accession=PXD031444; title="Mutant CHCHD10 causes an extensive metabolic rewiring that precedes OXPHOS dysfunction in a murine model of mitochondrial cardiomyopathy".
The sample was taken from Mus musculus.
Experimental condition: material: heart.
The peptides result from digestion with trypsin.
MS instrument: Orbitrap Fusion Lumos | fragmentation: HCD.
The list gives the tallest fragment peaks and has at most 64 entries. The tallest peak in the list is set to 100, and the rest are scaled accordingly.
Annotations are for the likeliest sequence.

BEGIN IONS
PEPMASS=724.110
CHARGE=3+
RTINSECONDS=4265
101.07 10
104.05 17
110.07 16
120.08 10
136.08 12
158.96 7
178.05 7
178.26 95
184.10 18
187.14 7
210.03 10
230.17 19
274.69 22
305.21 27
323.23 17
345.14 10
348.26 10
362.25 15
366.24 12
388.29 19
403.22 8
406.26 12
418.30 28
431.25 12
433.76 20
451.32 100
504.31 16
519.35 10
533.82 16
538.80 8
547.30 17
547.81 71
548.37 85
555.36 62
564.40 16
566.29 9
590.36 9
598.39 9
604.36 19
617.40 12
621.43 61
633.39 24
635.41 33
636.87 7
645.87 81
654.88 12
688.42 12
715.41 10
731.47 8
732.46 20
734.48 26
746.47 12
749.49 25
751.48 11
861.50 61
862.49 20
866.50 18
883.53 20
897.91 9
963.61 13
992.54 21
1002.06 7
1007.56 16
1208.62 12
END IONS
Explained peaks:
m/z 451.32: y1 +K[TMTpro]
m/z 564.40: y2 +L
m/z 621.43: y3 +G
m/z 749.49: y4 +Q
m/z 963.61: y6 +TI
m/z 418.30: b1 +[TMTpro]-I
m/z 555.36: b2 +H
m/z 751.48: b4 +PV
m/z 866.50: b5 +D
m/z 433.76: b5++
m/z 547.81: b6++ +K[Succinyl]
m/z 604.36: b7++ +L
m/z 654.88: b8++ +T
m/z 731.47: y4-H2O
m/z 732.46: y4-NH3
m/z 538.80: b6-H2O++
m/z 645.87: b8-H2O++
m/z 101.07: imm Q
m/z 110.07: imm H
m/z 305.21: cleaved tag
First choice: [TMTpro]-IHPVDK[Succinyl]LTIQGLK[TMTpro]
Match probability: 90%
Could also be: n/a
Molecular formula: C87[13C]14H170N20[15N]4O27; Matched intensity: 43%; From protein: Aconitate hydratase, mitochondrial (Aco2, Q99KI0); Residues whose order the peaks leave open: P3-V4